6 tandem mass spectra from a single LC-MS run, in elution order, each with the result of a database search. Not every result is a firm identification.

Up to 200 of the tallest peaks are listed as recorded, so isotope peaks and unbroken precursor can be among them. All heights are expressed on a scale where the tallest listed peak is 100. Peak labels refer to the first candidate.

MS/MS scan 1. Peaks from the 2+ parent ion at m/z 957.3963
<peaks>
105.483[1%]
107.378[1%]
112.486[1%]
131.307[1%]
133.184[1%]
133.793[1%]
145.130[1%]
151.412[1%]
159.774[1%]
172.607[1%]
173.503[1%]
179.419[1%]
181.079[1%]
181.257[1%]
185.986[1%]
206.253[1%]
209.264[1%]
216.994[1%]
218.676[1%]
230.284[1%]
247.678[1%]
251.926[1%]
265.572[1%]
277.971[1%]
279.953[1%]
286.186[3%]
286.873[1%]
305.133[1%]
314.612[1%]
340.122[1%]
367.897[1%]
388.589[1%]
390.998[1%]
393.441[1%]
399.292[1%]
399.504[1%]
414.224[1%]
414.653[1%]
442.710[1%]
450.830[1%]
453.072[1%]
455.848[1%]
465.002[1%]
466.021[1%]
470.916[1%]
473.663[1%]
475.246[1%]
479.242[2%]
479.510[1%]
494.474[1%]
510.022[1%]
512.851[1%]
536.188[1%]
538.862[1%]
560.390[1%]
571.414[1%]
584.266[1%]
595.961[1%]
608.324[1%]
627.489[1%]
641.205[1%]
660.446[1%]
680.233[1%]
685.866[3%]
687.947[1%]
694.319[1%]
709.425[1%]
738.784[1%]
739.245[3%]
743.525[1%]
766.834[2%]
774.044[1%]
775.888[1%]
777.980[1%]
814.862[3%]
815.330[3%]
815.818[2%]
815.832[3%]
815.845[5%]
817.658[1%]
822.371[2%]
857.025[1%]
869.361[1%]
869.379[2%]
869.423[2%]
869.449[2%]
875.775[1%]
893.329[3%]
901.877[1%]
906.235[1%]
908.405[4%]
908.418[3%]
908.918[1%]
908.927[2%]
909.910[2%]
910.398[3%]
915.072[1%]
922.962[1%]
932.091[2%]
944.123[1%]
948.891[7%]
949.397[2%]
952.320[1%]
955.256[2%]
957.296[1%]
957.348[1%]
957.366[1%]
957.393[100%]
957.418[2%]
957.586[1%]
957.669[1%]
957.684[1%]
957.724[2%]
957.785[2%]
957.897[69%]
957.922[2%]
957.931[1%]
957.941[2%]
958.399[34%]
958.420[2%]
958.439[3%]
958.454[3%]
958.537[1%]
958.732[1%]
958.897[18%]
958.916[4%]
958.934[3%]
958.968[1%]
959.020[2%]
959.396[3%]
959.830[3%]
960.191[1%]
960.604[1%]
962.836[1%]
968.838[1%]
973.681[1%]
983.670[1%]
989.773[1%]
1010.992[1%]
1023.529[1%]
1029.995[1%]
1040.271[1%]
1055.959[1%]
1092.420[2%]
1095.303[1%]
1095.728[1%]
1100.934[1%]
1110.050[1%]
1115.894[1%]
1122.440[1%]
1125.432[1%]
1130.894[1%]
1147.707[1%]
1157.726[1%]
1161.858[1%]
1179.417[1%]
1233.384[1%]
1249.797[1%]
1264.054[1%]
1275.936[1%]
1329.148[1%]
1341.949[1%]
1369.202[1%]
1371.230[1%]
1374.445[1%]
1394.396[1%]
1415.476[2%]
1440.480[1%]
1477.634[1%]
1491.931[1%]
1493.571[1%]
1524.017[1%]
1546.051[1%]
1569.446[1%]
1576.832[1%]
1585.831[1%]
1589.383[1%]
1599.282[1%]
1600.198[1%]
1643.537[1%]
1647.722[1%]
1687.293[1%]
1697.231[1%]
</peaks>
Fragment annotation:
* 822.37 = y7
* 1122.44 = y9 +Y(+79.97)G
* 584.27 = b7
* 1092.42 = b11
* 908.41 = parent-H3PO4²⁺
* 948.89 = parent-NH3²⁺
* 957.39 = parent²⁺
* 949.40 = parent-NH3²⁺ M+1
Rank 1: GEVPGGSAHY(+79.97)GGPS(+79.97)PEKK (prob. 60%); or something else (prob. 40%)

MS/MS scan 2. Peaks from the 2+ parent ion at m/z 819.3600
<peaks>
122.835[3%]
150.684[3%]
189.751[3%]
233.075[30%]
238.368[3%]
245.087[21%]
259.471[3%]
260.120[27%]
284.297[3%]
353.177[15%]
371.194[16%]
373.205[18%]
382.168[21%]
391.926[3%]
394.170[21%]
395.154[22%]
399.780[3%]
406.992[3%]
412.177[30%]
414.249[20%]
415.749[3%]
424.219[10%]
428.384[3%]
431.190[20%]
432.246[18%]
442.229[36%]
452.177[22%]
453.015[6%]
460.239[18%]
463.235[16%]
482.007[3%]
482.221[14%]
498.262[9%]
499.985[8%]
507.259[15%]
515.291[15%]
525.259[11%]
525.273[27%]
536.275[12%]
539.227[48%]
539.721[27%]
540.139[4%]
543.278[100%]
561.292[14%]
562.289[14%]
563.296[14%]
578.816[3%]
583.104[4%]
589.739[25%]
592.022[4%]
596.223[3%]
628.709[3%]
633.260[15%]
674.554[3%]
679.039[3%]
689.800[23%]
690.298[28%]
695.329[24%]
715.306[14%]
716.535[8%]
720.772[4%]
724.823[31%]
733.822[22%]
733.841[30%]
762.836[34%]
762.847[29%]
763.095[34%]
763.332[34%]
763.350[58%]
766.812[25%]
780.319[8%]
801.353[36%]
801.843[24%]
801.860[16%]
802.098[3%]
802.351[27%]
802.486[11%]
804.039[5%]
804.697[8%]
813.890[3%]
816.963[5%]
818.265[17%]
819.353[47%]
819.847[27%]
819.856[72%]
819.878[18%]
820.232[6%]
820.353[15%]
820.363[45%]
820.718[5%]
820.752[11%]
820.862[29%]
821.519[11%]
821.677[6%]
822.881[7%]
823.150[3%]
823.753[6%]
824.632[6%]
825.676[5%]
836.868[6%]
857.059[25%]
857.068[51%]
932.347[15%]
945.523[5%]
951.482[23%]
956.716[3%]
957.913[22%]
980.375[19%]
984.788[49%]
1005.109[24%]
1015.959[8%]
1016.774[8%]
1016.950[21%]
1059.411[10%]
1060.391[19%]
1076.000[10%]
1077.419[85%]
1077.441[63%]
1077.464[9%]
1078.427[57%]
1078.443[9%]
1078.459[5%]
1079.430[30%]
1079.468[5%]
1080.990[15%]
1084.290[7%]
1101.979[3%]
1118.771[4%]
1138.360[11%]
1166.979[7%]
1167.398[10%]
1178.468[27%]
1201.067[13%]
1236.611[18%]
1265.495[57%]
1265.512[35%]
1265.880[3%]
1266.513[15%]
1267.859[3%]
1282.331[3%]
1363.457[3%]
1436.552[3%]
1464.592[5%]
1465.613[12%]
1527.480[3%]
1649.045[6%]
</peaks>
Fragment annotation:
* 980.38 = y8
* 1077.42 = y9 +P
* 1178.47 = y10 +T
* 589.74 = y10²⁺
* 1265.51 = y11 +S
* 633.26 = y11²⁺
* 689.80 = y12²⁺ +I
* 1465.61 = y13 +S
* 260.12 = b3 +ATS
* 373.21 = b4 +I
* 460.24 = b5 +S
* 561.29 = b6 +T
* 1059.41 = y9-H2O
* 1060.39 = y9-NH3
* 442.23 = b5-H2O
* 543.28 = b6-H2O
* 432.25 = a5
* 819.35 = parent²⁺
* 690.30 = y12²⁺ M+1
* 819.85 = parent²⁺ M+1
* 819.86 = parent²⁺ M+1
* 820.35 = parent²⁺ M+2
* 1078.43 = y9 M+1
* 1079.43 = y9 M+2
* 1266.51 = y11 M+1
Rank 1: ATSISTPSDSY(+79.97)SSVR (prob. 90%)
Formula: C64H105N18O30P
Taxon: Homo sapiens

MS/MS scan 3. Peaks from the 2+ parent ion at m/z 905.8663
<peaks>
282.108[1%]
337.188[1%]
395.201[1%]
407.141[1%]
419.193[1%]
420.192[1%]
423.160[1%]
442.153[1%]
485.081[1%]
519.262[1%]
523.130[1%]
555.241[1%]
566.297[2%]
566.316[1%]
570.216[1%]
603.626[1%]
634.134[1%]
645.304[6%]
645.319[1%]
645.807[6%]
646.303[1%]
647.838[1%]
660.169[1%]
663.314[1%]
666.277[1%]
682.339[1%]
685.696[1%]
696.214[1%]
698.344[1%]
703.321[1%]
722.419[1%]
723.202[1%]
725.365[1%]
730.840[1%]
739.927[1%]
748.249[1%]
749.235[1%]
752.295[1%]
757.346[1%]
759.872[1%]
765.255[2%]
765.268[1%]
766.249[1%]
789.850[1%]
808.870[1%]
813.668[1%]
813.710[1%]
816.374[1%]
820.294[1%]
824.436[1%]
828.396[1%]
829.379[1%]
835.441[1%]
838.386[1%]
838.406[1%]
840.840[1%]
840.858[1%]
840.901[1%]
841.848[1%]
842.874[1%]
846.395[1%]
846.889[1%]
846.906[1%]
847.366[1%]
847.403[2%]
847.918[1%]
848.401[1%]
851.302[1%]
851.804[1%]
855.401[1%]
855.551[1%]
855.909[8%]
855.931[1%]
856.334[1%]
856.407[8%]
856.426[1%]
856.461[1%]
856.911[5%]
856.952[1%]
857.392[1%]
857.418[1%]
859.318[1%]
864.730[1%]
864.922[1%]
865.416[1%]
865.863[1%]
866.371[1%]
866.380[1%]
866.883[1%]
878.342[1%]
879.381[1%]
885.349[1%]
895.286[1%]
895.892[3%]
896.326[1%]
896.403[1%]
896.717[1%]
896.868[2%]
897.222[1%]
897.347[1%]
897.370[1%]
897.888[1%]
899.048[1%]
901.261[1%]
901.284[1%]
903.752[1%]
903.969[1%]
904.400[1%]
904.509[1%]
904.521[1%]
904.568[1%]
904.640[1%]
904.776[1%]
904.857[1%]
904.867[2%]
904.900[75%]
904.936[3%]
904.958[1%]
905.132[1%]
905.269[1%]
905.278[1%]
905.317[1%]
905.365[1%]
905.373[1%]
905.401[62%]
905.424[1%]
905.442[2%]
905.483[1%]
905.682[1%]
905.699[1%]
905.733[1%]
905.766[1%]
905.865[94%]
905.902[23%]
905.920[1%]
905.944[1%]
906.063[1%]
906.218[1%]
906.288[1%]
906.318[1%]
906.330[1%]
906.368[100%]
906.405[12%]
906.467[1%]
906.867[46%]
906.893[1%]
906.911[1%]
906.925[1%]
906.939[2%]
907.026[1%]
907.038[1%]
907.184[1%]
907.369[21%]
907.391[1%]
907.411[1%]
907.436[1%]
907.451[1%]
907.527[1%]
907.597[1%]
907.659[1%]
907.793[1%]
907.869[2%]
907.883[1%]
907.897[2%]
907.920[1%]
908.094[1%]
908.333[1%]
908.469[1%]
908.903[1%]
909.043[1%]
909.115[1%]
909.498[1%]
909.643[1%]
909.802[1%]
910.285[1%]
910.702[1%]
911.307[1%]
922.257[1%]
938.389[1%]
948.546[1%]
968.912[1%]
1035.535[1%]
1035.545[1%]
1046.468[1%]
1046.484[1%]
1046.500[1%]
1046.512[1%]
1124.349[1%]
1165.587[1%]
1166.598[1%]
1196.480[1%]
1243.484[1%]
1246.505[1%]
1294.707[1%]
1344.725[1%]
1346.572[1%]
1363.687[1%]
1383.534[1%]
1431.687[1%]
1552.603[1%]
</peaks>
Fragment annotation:
* 395.20 = y3 +YGR
* 1046.48 = y10
* 645.30 = y12²⁺ +SR
* 765.26 = b5
* 570.22 = b9²⁺
* 896.87 = parent-H2O²⁺
* 897.35 = parent-NH3²⁺
* 905.87 = parent²⁺
* 645.81 = y12²⁺ M+1
* 646.30 = y12²⁺ M+2
* 897.37 = parent-H2O²⁺ M+1
Rank 1: YY(+79.97)DSRPGGYGYGYGR (prob. 55%); or Y(+79.97)YDSRPGGYGYGYGR (prob. 25%); or YYDS(+79.97)RPGGYGYGYGR (prob. 10%)
Taxon: Homo sapiens

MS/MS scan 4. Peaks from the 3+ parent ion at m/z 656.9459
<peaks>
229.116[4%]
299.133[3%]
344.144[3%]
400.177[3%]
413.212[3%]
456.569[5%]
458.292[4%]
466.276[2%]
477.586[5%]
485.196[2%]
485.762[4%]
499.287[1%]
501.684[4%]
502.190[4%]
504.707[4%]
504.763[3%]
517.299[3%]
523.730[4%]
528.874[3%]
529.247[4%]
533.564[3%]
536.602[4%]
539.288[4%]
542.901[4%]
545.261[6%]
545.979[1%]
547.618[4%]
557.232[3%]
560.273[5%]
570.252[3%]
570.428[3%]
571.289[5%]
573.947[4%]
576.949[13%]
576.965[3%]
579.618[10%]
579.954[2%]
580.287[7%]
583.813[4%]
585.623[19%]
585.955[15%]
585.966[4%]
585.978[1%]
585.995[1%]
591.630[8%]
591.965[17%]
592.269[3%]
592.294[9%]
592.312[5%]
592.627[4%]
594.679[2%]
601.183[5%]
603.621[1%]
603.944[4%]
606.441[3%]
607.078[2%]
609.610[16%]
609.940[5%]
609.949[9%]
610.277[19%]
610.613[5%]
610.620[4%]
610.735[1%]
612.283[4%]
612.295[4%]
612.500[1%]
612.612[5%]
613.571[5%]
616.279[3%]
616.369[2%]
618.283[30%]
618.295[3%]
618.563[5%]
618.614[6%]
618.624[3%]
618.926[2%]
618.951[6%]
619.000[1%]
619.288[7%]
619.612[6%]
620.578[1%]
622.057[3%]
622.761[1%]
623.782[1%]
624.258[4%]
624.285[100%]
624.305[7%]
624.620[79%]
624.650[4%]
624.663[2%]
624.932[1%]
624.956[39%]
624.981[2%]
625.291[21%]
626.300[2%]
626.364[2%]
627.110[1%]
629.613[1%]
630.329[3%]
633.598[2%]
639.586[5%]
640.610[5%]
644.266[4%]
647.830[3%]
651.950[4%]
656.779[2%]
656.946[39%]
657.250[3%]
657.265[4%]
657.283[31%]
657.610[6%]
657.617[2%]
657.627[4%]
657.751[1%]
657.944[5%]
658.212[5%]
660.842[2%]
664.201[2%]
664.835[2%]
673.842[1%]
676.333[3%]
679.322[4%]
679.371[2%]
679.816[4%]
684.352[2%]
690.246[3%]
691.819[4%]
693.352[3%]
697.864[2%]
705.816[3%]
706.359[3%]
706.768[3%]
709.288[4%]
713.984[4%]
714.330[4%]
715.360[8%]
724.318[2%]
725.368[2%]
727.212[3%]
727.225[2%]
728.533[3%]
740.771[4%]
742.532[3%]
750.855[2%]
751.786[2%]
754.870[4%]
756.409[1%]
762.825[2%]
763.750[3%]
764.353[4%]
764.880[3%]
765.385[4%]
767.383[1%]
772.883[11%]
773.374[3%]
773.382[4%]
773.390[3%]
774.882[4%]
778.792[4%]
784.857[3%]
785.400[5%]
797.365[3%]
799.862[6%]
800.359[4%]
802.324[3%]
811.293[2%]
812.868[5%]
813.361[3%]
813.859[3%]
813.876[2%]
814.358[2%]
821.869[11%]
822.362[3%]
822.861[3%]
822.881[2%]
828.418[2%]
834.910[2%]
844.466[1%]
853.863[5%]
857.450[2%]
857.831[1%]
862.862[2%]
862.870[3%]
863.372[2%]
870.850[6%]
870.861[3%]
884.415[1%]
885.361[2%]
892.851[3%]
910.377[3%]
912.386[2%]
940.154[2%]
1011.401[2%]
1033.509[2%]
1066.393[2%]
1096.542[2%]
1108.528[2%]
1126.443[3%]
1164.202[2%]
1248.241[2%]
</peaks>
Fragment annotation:
* 502.19 = y4
* 714.33 = y6 +VL
* 679.32 = y11²⁺
* 762.83 = y12²⁺ +S(+79.97)
* 870.85 = y14²⁺ +DT
* 229.12 = b2 +DL
* 344.14 = b3 +D
* 727.21 = b6 +TS(+79.97)D
* 1011.40 = b8 +RK
* 517.30 = y5-H3PO4
* 299.13 = y5-H2O²⁺
* 616.37 = y6-H3PO4
* 630.33 = y11-H3PO4²⁺
* 764.35 = y13-H3PO4²⁺
* 821.87 = y14-H3PO4²⁺
* 862.87 = b15-H3PO4²⁺
* 624.29 = parent-H3PO4³⁺
* 624.62 = parent-H3PO4³⁺ M+1
* 863.37 = b15-H3PO4²⁺ M+1
Rank 1: DLDTS(+79.97)DRKEDVLS(+79.97)TSK (prob. 30%); or DLDTS(+79.97)DRKEDVLSTS(+79.97)K (prob. 25%); or DLDT(+79.97)SDRKEDVLS(+79.97)TSK (prob. 10%); or DLDT(+79.97)SDRKEDVLSTS(+79.97)K (prob. 10%); or something else (prob. 25%)

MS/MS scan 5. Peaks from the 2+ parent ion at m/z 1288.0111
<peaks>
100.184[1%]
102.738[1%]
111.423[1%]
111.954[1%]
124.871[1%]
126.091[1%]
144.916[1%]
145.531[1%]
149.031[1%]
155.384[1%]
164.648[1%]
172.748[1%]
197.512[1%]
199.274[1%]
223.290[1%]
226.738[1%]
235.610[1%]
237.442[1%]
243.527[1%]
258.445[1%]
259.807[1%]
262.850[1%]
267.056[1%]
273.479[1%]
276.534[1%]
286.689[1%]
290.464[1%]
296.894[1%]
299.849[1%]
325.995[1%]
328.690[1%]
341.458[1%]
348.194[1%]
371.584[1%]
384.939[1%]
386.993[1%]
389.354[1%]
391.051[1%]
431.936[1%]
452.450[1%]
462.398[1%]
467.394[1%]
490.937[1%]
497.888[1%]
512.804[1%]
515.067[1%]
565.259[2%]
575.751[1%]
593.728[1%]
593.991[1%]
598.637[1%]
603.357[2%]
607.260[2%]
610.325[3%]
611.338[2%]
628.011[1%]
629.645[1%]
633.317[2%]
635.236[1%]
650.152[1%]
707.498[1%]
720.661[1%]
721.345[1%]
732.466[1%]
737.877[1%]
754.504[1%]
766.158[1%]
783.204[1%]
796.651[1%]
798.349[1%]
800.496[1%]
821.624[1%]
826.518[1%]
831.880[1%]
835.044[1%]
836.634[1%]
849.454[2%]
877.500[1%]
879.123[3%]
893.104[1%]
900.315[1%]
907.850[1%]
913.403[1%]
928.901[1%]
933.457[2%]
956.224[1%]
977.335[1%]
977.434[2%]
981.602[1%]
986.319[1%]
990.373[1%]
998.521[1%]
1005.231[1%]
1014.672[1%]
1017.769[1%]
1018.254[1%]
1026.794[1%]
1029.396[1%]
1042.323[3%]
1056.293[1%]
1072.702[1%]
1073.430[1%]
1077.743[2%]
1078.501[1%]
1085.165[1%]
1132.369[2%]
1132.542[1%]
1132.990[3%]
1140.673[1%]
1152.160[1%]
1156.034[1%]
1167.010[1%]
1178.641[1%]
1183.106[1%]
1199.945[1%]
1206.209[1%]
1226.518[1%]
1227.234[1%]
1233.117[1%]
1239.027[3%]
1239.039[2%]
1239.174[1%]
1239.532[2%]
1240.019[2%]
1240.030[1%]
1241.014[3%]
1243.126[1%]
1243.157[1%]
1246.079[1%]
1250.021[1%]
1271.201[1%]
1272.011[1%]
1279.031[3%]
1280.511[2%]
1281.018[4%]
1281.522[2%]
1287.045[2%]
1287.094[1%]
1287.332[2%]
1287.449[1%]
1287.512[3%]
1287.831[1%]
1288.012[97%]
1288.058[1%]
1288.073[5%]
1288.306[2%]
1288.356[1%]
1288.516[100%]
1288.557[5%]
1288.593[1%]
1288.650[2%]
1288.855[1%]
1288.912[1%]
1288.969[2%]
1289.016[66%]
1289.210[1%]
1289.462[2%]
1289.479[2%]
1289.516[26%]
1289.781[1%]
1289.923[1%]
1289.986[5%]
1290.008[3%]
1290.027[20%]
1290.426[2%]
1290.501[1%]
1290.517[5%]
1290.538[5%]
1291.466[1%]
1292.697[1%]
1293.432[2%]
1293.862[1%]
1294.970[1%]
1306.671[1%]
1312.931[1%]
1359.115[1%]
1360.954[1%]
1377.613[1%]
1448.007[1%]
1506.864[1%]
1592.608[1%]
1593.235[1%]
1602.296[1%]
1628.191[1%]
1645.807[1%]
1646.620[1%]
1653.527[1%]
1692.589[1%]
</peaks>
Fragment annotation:
* 633.32 = y5
* 610.33 = b5
* 933.46 = b8 +HAD
* 1377.61 = y12-H3PO4
* 1239.03 = parent-H3PO4²⁺
* 1279.03 = parent-H2O²⁺
* 1288.01 = parent²⁺
* 1239.53 = parent-H3PO4²⁺ M+1
* 1240.03 = parent-H3PO4²⁺ M+2
Rank 1: RLPQDHADS(+79.97)C(+57.02)VVSS(+79.97)DDEELSR (prob. 25%); or RLPQDHADS(+79.97)C(+57.02)VVS(+79.97)SDDEELSR (prob. 25%); or RLPQDHADSC(+57.02)VVS(+79.97)S(+79.97)DDEELSR (prob. 5%); or something else (prob. 45%)

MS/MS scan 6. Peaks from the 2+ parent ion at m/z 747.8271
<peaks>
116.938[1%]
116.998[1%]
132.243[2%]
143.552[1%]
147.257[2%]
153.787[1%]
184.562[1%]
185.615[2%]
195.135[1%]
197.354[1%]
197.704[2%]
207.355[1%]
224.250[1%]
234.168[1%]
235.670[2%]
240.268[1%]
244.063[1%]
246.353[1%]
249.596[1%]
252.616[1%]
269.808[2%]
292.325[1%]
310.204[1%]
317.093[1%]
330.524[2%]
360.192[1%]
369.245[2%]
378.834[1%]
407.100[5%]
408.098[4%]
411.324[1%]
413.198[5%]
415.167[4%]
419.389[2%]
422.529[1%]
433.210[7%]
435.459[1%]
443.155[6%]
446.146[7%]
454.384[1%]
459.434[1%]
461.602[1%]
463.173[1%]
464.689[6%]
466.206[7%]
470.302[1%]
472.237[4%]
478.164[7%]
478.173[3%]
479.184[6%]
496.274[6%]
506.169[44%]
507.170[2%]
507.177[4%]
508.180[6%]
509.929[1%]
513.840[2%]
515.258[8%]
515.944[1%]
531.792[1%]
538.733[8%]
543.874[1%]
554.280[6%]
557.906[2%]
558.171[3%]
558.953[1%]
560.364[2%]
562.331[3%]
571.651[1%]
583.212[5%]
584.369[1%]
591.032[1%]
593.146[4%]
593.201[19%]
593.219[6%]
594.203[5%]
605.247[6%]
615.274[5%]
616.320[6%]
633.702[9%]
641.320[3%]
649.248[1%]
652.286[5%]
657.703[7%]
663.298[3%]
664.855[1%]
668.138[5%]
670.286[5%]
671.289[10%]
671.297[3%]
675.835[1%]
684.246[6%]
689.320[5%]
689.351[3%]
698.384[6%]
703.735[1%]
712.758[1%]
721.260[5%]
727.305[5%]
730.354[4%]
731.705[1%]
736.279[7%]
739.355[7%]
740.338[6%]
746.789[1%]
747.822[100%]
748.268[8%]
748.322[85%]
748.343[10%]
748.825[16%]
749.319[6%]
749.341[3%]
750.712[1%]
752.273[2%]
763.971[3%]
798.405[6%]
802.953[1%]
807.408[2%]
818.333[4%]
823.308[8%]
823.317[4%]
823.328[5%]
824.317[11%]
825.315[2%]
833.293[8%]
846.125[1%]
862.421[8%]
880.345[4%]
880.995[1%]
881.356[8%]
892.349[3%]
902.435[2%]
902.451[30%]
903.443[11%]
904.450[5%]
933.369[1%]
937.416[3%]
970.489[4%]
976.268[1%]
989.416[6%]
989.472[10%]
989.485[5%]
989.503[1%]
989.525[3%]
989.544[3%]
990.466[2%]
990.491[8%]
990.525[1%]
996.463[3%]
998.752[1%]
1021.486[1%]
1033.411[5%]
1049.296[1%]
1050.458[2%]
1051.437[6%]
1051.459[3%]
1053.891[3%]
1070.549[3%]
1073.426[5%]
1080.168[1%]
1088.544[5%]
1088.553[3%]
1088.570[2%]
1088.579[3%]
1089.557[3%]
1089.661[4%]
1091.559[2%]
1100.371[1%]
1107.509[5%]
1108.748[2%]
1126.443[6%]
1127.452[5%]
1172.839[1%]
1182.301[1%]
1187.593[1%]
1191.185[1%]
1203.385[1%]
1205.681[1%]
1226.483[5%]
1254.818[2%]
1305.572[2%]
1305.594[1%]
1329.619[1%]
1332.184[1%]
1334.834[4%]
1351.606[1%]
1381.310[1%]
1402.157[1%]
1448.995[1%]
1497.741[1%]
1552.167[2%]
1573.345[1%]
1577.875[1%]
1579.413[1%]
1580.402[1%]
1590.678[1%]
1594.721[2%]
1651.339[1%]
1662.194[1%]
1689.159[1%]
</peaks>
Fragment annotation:
* 902.45 = y8
* 989.49 = y9 +S
* 1088.54 = y10 +V
* 407.10 = b2 +Y(+79.97)Y
* 506.17 = b3 +V
* 593.20 = b4 +S
* 472.24 = y4-H2O
* 1070.55 = y10-H2O
* 478.17 = a3
* 747.82 = parent²⁺
* 507.17 = b3 M+1
* 507.18 = b3 M+1
* 594.20 = b4 M+1
* 748.32 = parent²⁺ M+1
* 748.83 = parent²⁺ M+2
Rank 1: Y(+79.97)YVSPSDLLDDK (prob. 50%); or YY(+79.97)VSPSDLLDDK (prob. 35%); or something else (prob. 15%)
Taxon: Homo sapiens

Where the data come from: The sample under study is from Homo sapiens. Lysate digested with EasyPep Mini kit; phosphopeptides enriched with High-Select TiO2 kit; LC-MS/MS. Experimental condition: strain: HEK293T; material: cell lysate; extract: TiO2 phosphopeptide enrichment. The digest was prepared with trypsin.